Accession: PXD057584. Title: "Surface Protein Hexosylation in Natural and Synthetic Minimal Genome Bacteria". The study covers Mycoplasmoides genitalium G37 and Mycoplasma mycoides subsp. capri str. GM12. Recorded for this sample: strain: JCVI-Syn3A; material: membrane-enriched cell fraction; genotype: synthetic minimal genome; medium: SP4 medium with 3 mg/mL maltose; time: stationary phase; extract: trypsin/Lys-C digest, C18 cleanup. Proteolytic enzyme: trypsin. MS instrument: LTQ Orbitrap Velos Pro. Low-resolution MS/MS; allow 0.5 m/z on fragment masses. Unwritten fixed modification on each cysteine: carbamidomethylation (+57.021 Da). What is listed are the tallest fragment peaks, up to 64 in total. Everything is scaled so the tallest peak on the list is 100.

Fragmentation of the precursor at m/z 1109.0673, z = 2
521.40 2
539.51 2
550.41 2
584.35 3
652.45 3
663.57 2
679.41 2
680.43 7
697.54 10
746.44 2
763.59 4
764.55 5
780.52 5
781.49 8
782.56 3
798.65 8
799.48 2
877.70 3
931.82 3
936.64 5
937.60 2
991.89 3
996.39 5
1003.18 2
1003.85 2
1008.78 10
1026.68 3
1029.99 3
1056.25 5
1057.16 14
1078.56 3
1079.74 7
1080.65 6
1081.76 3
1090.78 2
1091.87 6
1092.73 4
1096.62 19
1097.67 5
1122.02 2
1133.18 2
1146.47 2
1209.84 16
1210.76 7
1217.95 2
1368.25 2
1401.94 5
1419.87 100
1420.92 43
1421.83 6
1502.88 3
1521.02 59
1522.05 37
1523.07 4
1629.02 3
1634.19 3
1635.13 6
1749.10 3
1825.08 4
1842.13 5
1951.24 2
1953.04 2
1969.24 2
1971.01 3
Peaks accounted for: y(8) at 936.64, y(9) +C at 1096.62, y(10) +I at 1209.84, y(12) +PI at 1419.87, y(13) +T at 1521.02, y(16)^2+ +NNI at 931.82, y(17)^2+ +E at 996.39, b(5) at 584.35, b(6) +I at 697.54, b(7) +T at 798.65, b(9) +PI at 1008.78, b(16) at 1842.13, y(9)-H2O at 1078.56, y(12)-H2O at 1401.94, y(13)-H2O at 1502.88, b(6)-NH3 at 680.43, b(7)-H2O at 780.52, b(7)-NH3 at 781.49, b(8)-H2O at 877.70, b(16)-NH3 at 1825.08, b(17)-NH3 at 1953.04, b(7)-NH3 iso1 at 782.56, b(7) iso1 at 799.48, y(8) iso1 at 937.60, y(9) iso1 at 1097.67, y(10) iso1 at 1210.76, y(12) iso1 at 1420.92, y(13) iso1 at 1522.05
Peptide call: LLENNITPIICCGETLQTK [confident]
PTMs: only the fixed ones; Chemical formula: C94H161N25O32S2; Calculated monoisotopic mass: 2216.1181 Da; Cleavages seen: 9 of 18; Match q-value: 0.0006; Protein: Triosephosphate isomerase (tpiA, Q6MSF2); Residues: 113-131; Neutral mass: 2216.120 Da; Residues the ladder does not order: P8-I9, C12-L16, Q17-K19